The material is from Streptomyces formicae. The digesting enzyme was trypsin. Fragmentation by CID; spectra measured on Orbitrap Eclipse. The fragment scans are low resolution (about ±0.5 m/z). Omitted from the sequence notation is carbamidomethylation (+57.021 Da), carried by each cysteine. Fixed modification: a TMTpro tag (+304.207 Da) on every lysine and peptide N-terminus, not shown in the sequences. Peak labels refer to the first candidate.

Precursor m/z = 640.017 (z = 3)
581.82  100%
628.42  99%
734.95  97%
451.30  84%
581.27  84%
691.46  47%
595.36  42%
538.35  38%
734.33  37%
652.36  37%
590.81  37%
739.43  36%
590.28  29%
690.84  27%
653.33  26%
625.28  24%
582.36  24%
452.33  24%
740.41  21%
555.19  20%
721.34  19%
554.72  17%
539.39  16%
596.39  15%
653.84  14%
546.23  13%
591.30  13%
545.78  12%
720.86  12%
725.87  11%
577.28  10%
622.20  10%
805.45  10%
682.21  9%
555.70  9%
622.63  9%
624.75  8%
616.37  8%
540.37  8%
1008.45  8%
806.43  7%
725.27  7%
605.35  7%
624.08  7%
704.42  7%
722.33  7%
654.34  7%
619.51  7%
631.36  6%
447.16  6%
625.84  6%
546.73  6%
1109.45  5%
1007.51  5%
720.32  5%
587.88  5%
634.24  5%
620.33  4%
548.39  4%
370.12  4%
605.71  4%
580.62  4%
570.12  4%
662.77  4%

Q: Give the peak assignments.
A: 451.30 [y1]; 538.35 [y2]; 595.36 [y3]; 652.36 [y4]; 739.43 [y5]; 704.42 [b4]; 805.45 [b5]; 1007.51 [b7]; 555.19 [b8²⁺]; 590.81 [b9²⁺]; 690.84 [b12²⁺]; 734.33 [b13²⁺]; 577.28 [y3-H2O]; 545.78 [b8-H2O²⁺]; 581.27 [b9-H2O²⁺]; 721.34 [y12²⁺ or y5-H2O]; 452.33 [y1 iso1]; 539.39 [y2 iso1]; 596.39 [y3 iso1]; 740.41 [y5 iso1]

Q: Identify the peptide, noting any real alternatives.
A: ATNLTSDTASGGSK (99%)

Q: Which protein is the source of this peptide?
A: Uncharacterized protein (KY5_6637c, A0A291QJN8), residues 87 to 100.